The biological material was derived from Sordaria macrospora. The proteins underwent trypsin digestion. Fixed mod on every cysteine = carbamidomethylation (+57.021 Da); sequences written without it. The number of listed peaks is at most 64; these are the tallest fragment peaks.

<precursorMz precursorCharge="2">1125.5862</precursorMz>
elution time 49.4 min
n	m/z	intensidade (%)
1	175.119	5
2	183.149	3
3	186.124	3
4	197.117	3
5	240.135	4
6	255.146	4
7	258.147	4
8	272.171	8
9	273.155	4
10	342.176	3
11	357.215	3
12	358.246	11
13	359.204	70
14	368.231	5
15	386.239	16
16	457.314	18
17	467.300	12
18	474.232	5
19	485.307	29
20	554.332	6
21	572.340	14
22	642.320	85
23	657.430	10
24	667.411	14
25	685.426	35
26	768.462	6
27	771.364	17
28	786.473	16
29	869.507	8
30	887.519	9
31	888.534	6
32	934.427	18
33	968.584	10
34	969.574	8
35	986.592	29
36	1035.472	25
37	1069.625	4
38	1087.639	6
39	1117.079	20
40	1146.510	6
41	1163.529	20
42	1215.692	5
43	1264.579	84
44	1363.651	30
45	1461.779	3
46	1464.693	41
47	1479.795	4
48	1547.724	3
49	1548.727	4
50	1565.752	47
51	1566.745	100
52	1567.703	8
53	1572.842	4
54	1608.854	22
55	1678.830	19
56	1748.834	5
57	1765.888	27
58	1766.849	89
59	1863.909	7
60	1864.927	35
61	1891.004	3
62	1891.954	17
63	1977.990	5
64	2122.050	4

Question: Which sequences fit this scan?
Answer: KGSIVSITTVTQTYEPADSPR (confidence 99%)

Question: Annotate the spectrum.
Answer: 642.32 = y6, 1264.58 = y11, 359.20 = y3, 1565.75 = y14, 1464.69 = y13, 685.43 = b7, 1864.93 = y17, 1363.65 = y12, 485.31 = b5, 986.59 = b10, 1035.47 = y9, 1608.85 = b15, 1163.53 = y10, 1117.08 = p-NH3 2+, 1678.83 = y15, 934.43 = y8, 457.31 = a5, 1891.95 = b18, 771.36 = y7, 786.47 = b8, 386.24 = b4, 667.41 = b7-H2O, 572.34 = b6, 467.30 = b5-H2O, 358.25 = a4, 968.58 = b10-H2O, 657.43 = a7, 887.52 = b9, 272.17 = y2, 869.51 = b9-H2O, 554.33 = b6-H2O, 768.46 = b8-H2O, 1087.64 = b11, 1146.51 = y10-NH3, 1748.83 = y16-NH3, 175.12 = y1, 1215.69 = b12, 1977.99 = y18, 368.23 = b4-H2O, 474.23 = y4, 1069.63 = b11-H2O, 2122.05 = y20, 1479.80 = b14, 1548.73 = y14-NH3, 258.15 = GSI internal, 255.15 = b3-H2O, 273.16 = b3, 240.14 = GSI-H2O internal, 357.22 = GSIV internal, 186.12 = b2, 1547.72 = y14-H2O, 1461.78 = b14-H2O, 342.18 = y3-NH3

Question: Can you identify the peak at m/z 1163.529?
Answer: The peak at m/z 1163.529 comes from y10, that is, the last 10 residues (QTYEPADSPR), charge 1+.

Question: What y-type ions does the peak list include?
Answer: y1, y2, y3, y4, y6, y7, y8, y9, y10, y11, y12, y13, y14, y15, y17, y18 and y20.

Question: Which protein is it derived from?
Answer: Orotidine 5'-phosphate decarboxylase (SMACR_07225, A0A8S8ZL45), residues 206 to 226.

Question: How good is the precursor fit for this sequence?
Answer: Error +1.7 ppm vs. calculated m/z 1125.5842.